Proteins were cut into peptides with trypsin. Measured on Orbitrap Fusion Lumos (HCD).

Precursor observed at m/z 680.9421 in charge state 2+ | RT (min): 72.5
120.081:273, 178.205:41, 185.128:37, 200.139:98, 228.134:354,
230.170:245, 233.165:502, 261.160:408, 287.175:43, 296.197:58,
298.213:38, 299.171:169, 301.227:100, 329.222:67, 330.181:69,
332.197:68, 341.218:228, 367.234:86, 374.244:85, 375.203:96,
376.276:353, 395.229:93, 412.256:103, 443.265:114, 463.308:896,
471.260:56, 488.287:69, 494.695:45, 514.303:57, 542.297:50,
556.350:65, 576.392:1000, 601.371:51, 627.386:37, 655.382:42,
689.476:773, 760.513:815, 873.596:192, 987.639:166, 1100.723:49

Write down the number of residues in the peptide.
Residue count: 10.

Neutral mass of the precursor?
1359.870 Da, found by subtracting 1.00728 from the m/z and multiplying the difference by 2.

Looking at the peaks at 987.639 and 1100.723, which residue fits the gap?
The peaks are 113.084 apart, matching leucine or isoleucine (L/I) with residue mass 113.084.

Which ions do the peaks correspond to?
y1 +K(+229.16) 376.276; y2 +S 463.308; y3 +I 576.392; y4 +I 689.476; y5 +A 760.513; y6 +L 873.596; y7 +N 987.639; y8 +L 1100.723; b2 +FL 261.160; b3 +L 374.244; b4 +N 488.287; b5 +L 601.371; b4-NH3 471.260; b6-NH3 655.382; a2 233.165; LA internal 185.128; LN-CO internal 200.139; LN internal 228.134; LAI internal 298.213; NLA internal 299.171; LLN internal 341.218; LNLA internal 412.256; imm(F) 120.081; whole tag 230.170

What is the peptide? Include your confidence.
FLLNLAIISK(+229.16), 99%

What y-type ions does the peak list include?
y1, y2, y3, y4, y5, y6, y7 and y8.

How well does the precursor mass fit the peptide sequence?
The mass error is +0.3 ppm, as the calculated m/z is 680.9419.